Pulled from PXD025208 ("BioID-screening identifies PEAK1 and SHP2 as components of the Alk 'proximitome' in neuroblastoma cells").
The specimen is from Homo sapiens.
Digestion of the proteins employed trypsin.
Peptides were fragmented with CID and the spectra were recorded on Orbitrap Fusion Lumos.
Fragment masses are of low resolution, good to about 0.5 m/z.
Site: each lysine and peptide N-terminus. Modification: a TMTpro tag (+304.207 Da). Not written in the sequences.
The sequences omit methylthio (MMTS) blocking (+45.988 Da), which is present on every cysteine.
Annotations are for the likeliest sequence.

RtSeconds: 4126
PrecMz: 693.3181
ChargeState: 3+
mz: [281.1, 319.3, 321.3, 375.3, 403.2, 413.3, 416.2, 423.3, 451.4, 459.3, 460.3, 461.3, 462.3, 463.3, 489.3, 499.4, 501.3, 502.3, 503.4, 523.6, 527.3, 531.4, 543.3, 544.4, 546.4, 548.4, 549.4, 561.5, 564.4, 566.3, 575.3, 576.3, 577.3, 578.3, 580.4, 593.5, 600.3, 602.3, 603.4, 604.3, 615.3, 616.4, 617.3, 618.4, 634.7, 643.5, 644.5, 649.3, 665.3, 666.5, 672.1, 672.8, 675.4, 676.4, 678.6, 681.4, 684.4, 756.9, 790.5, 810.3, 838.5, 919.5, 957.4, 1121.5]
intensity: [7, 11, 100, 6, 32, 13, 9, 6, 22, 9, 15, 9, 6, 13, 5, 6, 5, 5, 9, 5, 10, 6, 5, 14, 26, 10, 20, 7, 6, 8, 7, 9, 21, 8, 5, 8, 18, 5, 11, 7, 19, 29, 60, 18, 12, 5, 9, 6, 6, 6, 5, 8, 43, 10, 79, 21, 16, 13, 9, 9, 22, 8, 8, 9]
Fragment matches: y3 at 403.2 | b12^2 at 838.5 | y5 at 681.4 | b11^2 at 756.9 | b9^2 at 634.7 | b5 at 790.5 | y6 at 810.3 | b8 at 1121.5 | a3 at 576.3 | y7 at 957.4 | y4 at 566.3 | b6 at 919.5 | b8^2 at 561.5 | b2 at 489.3 | y9^2 at 580.4 | b4-18 at 643.5
Peptide call: ALDGEESDFEDYPMR
Confidence in the match: 0.90
Elemental formula: C83[13C]7H133N19[15N]2O33S
Matched intensity: 20%
Cleavages seen: 8 of 14
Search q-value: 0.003
Precursor neutral mass: 2076.932 Da
Residues whose order the peaks leave open: A1-L2, D3-E5, S7-D8, P13-R15